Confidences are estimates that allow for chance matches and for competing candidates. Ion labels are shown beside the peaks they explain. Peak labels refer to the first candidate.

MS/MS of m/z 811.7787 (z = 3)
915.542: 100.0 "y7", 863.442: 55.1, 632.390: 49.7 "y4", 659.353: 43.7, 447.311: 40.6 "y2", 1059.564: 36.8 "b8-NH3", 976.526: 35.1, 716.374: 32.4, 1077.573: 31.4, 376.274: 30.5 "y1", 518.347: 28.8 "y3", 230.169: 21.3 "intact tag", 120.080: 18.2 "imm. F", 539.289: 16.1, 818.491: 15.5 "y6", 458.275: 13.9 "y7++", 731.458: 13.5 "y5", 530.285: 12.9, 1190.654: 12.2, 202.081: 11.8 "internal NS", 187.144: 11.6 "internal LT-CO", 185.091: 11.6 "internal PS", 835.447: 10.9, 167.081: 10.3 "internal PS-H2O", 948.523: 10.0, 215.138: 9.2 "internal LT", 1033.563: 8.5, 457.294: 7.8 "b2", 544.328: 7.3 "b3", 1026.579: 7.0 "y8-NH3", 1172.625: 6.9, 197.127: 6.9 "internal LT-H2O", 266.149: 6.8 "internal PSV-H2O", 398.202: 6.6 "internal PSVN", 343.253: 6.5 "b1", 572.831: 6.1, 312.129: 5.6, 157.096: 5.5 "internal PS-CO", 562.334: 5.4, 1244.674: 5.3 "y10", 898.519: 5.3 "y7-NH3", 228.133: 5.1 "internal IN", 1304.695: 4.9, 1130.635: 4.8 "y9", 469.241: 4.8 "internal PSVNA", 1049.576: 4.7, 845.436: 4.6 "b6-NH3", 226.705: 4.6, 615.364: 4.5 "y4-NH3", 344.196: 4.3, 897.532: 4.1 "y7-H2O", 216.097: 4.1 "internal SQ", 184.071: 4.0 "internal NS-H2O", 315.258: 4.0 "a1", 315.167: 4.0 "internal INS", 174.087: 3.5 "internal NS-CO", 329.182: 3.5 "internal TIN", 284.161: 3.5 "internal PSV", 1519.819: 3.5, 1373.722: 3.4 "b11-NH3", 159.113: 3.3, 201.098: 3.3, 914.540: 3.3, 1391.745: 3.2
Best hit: (tmt)-INSNGFLTINSQPSVNAAK(tmt)
Probability correct: 90%
Alternatives: n/a
PTMs: a TMT 6/10/11-plex tag on the N-terminus and a TMT 6/10/11-plex tag on K19 | Elemental formula: C101[13C]8H179N27[15N]2O33 | Error: -11.8 ppm | Intensity explained: 63% | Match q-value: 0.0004 | Neutral mass: 2432.314 Da | Order taken from the database: N4-I9, S11-Q12

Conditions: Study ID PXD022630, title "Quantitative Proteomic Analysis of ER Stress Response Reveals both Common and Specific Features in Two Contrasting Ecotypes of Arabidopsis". The sample derives from Arabidopsis thaliana. Experimental condition: material: whole seedlings. For digestion, trypsin was used. Acquisition: HCD on Q Exactive.